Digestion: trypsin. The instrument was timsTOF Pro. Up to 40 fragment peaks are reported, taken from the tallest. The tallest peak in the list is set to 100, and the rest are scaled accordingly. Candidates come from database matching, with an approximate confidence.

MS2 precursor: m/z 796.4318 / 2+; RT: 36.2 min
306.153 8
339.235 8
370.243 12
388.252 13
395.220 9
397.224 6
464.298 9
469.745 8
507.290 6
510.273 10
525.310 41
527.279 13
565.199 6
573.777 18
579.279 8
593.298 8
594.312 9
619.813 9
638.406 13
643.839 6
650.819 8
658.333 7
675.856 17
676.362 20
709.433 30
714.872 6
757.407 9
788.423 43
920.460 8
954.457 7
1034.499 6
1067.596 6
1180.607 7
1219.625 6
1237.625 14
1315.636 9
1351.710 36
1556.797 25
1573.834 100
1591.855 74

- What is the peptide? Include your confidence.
  QILGDNNQALHQLK (99%)

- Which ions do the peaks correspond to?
    370.243 y(3)-H2O
  388.252 y(3)
  395.220 b(4)-NH3
  525.310 y(4)
  527.279 b(5)
  638.406 y(5)
  675.856 y(12)(2+)
  676.362 y(12)(2+) isotope
  709.433 y(6)
  714.872 b(13)-NH3(2+)
  954.457 b(9)
  1180.607 y(10)
  1219.625 y(11)-H2O
  1237.625 y(11)
  1315.636 b(12)-NH3
  1591.855 parent